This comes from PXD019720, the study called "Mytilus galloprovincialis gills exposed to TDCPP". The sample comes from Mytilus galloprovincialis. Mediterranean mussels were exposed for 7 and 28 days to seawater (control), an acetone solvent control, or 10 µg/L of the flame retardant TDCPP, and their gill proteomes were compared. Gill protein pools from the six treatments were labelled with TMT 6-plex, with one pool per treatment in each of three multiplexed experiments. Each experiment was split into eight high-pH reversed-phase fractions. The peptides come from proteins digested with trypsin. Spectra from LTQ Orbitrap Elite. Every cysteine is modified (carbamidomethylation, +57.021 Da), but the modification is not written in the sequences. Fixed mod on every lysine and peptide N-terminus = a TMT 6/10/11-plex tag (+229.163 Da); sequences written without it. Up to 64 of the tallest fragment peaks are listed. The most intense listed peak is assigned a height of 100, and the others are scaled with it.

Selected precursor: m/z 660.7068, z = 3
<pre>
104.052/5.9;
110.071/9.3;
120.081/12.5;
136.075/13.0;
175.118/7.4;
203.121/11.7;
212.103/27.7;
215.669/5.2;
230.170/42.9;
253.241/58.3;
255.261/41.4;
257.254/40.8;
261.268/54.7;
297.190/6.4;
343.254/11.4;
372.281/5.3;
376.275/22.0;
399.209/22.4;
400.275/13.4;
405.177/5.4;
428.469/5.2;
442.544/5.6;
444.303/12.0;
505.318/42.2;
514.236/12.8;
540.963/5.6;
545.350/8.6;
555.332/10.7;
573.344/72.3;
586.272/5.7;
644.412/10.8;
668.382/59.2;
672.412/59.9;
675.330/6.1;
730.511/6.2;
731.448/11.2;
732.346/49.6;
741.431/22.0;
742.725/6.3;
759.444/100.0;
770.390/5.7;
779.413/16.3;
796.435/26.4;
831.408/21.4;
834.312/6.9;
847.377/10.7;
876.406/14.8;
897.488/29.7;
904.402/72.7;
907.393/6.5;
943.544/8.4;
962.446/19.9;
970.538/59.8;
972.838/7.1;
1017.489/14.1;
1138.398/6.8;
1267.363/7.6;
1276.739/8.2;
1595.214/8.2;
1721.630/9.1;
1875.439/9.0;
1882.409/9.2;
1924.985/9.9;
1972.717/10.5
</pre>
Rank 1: LTEVSPNLTQYEK, probability 0.99
Formula: C83[13C]8H148N18[15N]2O28
Monoisotopic mass: 1979.0981 Da
Precursor error: +0.2 ppm
Bond coverage: 11 of 12
Species: Mytilus galloprovincialis
Stretches of unproven order: P6-N7
Matched peaks:
* 136.075 = Y immonium
* 212.103 = int PN
* 230.170 = whole tag
* 343.254 = b1
* 376.275 = y1
* 444.303 = b2
* 505.318 = y2
* 545.350 = a3
* 555.332 = b3-H2O
* 573.344 = b3
* 644.412 = a4
* 668.382 = y3
* 672.412 = b4
* 731.448 = a5
* 741.431 = b5-H2O
* 759.444 = b5
* 779.413 = y4-NH3
* 796.435 = y4
* 897.488 = y5
* 970.538 = b7